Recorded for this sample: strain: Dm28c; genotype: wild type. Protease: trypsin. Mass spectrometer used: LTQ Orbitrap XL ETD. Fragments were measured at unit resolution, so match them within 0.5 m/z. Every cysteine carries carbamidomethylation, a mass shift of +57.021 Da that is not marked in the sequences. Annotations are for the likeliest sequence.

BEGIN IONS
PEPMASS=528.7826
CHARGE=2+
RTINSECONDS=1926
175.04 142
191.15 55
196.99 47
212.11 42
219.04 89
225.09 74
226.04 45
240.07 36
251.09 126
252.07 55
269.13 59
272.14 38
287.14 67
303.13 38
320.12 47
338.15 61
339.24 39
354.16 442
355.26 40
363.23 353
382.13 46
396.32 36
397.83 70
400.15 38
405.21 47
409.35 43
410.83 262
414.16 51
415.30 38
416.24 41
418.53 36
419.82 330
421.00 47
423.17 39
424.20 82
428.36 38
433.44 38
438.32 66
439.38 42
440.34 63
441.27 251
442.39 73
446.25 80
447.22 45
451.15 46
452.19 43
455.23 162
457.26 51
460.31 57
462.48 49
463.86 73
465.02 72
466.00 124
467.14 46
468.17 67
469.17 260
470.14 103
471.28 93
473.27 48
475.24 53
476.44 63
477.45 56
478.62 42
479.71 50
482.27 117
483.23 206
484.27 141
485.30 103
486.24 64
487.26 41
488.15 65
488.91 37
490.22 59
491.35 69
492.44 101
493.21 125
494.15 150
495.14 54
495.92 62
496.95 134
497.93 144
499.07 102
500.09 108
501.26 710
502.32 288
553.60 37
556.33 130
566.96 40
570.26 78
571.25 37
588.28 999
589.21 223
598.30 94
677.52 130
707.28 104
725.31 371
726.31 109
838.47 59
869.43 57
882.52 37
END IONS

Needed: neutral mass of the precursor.
1055.551 Da, i.e. (m/z − 1.00728) × 2.

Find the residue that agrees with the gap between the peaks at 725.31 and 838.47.
The residue matching the gap of 113.16 is leucine or isoleucine (L/I), residue mass 113.08.

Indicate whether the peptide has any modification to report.
No.

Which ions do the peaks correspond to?
  175.04 y1
  303.13 y2
  501.26 y4
  251.09 y4(2+)
  588.28 y5
  725.31 y6
  363.23 y6(2+)
  838.47 y7
  419.82 y7(2+)
  455.23 y8(2+)
  219.04 b2
  469.17 b4
  556.33 b5
  483.23 y4-18
  570.26 y5-18
  707.28 y6-18
  354.16 y6-18(2+)
  191.15 a2
  470.14 b4 13C
  502.32 y4 13C
  589.21 y5 13C
  726.31 y6 13C

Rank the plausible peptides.
FALHSPTQR
Reliability: 99%

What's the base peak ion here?
m/z 588.28: y5, the last 5 residues (SPTQR), charge 1+.

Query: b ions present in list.
b2, b4 and b5.

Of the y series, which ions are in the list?
y1, y2, y4, y5, y6, y7 and y8.

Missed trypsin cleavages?
No site was missed.